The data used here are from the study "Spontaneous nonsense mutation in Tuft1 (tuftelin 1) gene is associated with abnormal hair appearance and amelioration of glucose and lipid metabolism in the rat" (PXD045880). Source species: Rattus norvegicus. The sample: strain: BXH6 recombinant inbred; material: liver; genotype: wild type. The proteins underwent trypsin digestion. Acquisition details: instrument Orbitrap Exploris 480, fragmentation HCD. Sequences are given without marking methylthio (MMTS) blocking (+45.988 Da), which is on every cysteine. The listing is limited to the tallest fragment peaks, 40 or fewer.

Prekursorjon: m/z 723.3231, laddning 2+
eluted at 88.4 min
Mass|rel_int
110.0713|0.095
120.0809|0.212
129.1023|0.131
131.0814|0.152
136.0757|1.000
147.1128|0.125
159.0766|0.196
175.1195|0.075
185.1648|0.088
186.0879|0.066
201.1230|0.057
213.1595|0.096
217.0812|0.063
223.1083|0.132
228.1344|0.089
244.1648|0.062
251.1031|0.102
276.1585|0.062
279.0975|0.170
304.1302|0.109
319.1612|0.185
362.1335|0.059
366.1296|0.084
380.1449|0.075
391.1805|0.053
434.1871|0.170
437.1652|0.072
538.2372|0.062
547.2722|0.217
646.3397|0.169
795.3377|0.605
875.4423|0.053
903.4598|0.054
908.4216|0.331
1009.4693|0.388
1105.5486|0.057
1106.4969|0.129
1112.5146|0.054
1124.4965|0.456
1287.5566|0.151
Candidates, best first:
1. ASYDTLCVLDGDK (confidence 99%)
Formula: C60H96N14O23S2 | Calculated mass: 1444.6214 Da | Matched intensity: 82% | Bond coverage: 10 of 12 | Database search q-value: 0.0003 | Source protein: ubiquitinyl hydrolase 1 (Usp9x, A0A0G2K2C7) | Position in protein: 830-842 | Precursor neutral mass: 1444.632 Da | Order not fixed by the main ion series: A1-S2, G11-D12
Assignments: 147.1128 = y1; 319.1612 = y3; 434.1871 = y4; 547.2722 = y5; 646.3397 = y6; 795.3377 = y7; 908.4216 = y8; 1009.4693 = y9; 1124.4965 = y10; 1287.5566 = y11; 159.0766 = b2; 437.1652 = b4; 129.1023 = y1-H2O; 304.1302 = b3-H2O; 131.0814 = a2; 185.1648 = VL-CO internal; 213.1595 = VL internal; 217.0812 = DT internal; 223.1083 = SY-CO internal; 251.1031 = SY internal; 279.0975 = YD internal; 362.1335 = YDT-H2O internal; 366.1296 = SYD internal; 380.1449 = YDT internal; 136.0757 = imm Y